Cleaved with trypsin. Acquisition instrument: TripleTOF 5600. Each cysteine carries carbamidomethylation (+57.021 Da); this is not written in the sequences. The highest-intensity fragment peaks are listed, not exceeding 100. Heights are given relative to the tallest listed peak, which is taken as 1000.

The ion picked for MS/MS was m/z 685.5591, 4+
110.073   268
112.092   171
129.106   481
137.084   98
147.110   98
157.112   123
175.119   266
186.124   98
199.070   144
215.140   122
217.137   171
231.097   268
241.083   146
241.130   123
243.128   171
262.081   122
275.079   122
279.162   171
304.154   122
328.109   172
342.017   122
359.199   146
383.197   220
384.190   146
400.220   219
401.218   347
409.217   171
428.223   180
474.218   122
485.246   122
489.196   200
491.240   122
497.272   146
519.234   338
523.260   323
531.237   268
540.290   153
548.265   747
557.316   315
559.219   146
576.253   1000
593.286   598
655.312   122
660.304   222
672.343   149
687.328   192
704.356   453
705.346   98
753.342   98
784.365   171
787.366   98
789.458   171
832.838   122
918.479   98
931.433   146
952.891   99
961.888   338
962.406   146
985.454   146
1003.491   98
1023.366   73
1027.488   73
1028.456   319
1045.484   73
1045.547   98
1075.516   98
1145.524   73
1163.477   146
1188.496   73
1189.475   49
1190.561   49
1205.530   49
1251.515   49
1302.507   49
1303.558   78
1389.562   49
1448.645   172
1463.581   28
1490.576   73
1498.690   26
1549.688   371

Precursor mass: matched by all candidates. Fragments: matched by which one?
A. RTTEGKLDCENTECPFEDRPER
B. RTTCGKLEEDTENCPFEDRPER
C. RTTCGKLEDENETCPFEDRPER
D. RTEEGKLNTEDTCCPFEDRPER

The answer is B.

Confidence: 99%
Ion assignments: 175.119 -> y1, 186.124 -> internal GK, 231.097 -> internal TE, 241.130 -> b2-NH3, 275.079 -> internal NC, 279.162 -> y4++, 359.199 -> b3, 383.197 -> y3-H2O, 384.190 -> y3-NH3, 400.220 -> b7-H2O++, 401.218 -> y3, 409.217 -> b7++, 474.218 -> b12+++, 489.196 -> internal PFED, 491.240 -> a4, 519.234 -> b4, 523.260 -> y8++, 540.290 -> y4-NH3, 548.265 -> a5, 557.316 -> y4, 559.219 -> b5-NH3, 576.253 -> b5, 655.312 -> y5-NH3, 660.304 -> y10++, 672.343 -> y5, 687.328 -> b6-NH3, 704.356 -> b6, 784.365 -> y6-NH3, 832.838 -> y13++, 931.433 -> y7-NH3, 952.891 -> y15-H2O++, 961.888 -> y15++, 1027.488 -> y8-H2O, 1075.516 -> b9, 1188.496 -> y9-NH3, 1190.561 -> b10, 1205.530 -> y9, 1448.645 -> y11, 1549.688 -> y12